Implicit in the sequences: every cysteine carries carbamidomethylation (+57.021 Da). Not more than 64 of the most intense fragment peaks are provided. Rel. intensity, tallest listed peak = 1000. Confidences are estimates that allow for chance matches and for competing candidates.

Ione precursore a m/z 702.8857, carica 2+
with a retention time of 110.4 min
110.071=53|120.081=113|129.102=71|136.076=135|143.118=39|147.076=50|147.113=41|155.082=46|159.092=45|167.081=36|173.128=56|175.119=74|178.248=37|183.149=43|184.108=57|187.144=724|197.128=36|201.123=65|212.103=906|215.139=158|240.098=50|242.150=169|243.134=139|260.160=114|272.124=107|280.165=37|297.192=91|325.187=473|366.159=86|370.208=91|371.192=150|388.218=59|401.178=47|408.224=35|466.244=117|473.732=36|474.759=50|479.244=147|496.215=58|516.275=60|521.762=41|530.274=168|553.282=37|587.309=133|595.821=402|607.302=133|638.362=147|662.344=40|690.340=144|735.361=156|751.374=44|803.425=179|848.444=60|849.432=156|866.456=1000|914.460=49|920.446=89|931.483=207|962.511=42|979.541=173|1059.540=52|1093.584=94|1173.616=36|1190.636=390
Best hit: TIPNIPMHIQQL 99%
Calculated mass: 1403.7595 Da | Intensity explained: 73% | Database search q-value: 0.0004 | Organism: Homo sapiens | Peptide ends: one end was not made by the enzyme
Interpreted peaks: H immonium (110.071), internal PN-CO (184.108), a2 (187.144), b2-H2O (197.128), internal PN (212.103), b2 (215.139), y2-H2O (242.150), y2-NH3 (243.134), y2 (260.160), internal IPN (325.187), internal PMH (366.159), y3-H2O (370.208), y3-NH3 (371.192), y3 (388.218), b4-H2O (408.224), internal IPMH (479.244), internal PNIPM (553.282), y10-NH3^2 (587.309), y10^2 (595.821), internal PMHIQ (607.302), y5 (638.362), internal PNIPMH (690.340), internal PMHIQQ (735.361), y7-NH3 (849.432), y7 (866.456), y8-NH3 (962.511), y8 (979.541), y9 (1093.584), y10-NH3 (1173.616), y10 (1190.636)

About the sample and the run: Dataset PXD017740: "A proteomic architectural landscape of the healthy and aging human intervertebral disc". organism=Homo sapiens. Sample conditions: material: intervertebral disc; extract: 4M guanidine hydrochloride extract, tryptic peptides; fraction: high pH reversed-phase fraction 2. Cleaved with trypsin. The mass spectrometer used was Orbitrap Fusion Lumos, with HCD as the fragmentation method.